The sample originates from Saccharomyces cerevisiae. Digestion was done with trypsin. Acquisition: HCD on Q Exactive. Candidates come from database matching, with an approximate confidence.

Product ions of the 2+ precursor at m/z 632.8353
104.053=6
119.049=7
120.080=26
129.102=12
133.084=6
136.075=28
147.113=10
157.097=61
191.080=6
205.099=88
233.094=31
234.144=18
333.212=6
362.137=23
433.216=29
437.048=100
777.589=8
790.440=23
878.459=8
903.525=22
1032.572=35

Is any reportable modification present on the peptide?
No.

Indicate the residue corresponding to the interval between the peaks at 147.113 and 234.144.
A residue mass of 87.032, that of serine (S), matches the observed gap of 87.031.

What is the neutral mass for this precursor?
The value is 1263.656 Da, the product of (m/z − 1.00728) and 2.

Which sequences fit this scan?
TMEIMNLVVSK [secure]

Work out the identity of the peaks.
104.05: imm(M), 129.10: y1-H2O, 147.11: y1, 205.10: a2, 233.09: b2, 234.14: y2, 333.21: y3, 362.14: b3, 790.44: y7, 903.53: y8, 1032.57: y9

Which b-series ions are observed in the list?
b2 and b3.

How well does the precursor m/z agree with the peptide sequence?
Expected m/z 632.8356; deviation -0.5 ppm.

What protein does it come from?
U2 small nuclear ribonucleoprotein A' (LEA1, Q08963), residues 195 to 205.